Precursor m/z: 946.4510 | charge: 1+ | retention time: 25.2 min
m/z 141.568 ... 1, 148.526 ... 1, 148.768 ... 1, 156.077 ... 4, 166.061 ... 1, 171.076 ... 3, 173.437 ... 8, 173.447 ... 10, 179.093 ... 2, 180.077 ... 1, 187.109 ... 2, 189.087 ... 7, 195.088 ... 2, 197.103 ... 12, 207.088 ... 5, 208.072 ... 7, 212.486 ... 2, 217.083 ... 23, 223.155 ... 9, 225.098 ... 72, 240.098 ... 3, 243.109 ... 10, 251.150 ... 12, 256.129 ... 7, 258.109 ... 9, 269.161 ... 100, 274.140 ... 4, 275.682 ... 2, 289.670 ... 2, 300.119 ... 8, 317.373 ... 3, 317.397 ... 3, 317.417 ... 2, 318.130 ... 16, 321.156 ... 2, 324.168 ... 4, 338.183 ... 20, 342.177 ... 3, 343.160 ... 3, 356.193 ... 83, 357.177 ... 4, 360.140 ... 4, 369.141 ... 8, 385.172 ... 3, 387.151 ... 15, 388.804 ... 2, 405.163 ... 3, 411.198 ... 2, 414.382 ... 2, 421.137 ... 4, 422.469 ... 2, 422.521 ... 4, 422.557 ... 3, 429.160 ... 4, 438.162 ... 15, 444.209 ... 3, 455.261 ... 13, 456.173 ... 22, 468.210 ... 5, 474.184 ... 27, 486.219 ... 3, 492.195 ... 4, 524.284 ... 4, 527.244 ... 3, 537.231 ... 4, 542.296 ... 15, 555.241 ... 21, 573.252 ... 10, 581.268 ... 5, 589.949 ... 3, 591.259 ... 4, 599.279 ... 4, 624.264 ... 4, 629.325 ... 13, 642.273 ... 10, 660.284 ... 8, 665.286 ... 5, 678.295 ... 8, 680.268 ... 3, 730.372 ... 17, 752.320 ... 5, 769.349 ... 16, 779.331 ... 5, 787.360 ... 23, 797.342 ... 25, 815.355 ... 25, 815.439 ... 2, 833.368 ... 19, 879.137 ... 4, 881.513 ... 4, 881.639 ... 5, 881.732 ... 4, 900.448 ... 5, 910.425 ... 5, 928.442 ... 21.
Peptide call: SETSSVSHI (prob. 99%)
Molecular formula: C38H63N11O17 | Error: +3.6 ppm | Share of listed intensity explained: 65% | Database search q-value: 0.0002 | From protein: Pyridoxal-dependent decarboxylase domain-containing protein 1 (PDXDC1, Q6P996) | Species: Homo sapiens | Residues whose order the peaks leave open: S1-E2
Fragment ions: int. SV (187.11); a2 (189.09); int. SH-CO (197.10); int. SH-H2O (207.09); b2 (217.08); int. SH (225.10); y2-H2O (251.15); int. SSV-H2O (256.13); y2 (269.16); int. SSV (274.14); b3 (318.13); int. VSH (324.17); y3-H2O (338.18); y3 (356.19); b4-H2O (387.15); b4 (405.16); int. SVSH (411.20); y4 (455.26); b5-H2O (474.18); b5 (492.20); y5-H2O (524.28); y5 (542.30); b6-H2O (573.25); b6 (591.26); y6 (629.33); b7-H2O (660.28); b7 (678.30); y7 (730.37); a8 (787.36); b8-H2O (797.34); b8 (815.36); precursor-H2O (928.44)

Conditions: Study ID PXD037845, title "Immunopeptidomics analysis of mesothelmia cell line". Origin (species): Homo sapiens. Proteolytic digestion was not part of the sample preparation. Mass spectrometer used: Orbitrap Fusion.